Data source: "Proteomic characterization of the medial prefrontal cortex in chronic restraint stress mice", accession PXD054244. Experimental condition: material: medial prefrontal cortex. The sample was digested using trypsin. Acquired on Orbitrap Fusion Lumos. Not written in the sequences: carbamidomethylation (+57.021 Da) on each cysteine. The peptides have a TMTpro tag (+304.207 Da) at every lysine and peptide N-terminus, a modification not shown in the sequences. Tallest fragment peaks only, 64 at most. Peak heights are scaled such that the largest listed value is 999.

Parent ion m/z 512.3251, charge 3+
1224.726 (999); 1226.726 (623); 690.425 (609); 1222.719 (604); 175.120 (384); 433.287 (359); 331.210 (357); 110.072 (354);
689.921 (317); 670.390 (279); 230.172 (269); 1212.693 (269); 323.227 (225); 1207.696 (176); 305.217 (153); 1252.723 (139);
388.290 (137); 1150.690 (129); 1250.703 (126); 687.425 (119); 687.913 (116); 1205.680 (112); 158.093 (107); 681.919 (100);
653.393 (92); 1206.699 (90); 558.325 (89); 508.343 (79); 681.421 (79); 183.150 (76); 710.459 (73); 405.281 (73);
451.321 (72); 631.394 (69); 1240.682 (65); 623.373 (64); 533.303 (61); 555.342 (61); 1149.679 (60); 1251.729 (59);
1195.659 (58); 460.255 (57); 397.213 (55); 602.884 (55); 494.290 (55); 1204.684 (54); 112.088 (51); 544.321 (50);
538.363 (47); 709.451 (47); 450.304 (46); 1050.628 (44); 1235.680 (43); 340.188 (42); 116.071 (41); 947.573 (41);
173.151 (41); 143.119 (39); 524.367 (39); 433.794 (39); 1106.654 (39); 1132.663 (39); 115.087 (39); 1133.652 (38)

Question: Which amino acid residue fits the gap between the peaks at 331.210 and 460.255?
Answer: The spacing comes out at 129.045. That corresponds to glutamate (E), residue mass 129.043.

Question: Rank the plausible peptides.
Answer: QKPIEGVR (confidence 99%)

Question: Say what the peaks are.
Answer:
- 175.120: y1 +R
- 331.210: y3 +GV
- 460.255: y4 +E
- 670.390: y6 +PI
- 538.363: b4^2+
- 602.884: b5^2+ +E
- 631.394: b6^2+ +G
- 158.093: y1-NH3
- 405.281: a1
- 112.088: immonium R-NH3
- 305.217: cleaved tag

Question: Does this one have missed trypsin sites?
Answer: No missed cleavages.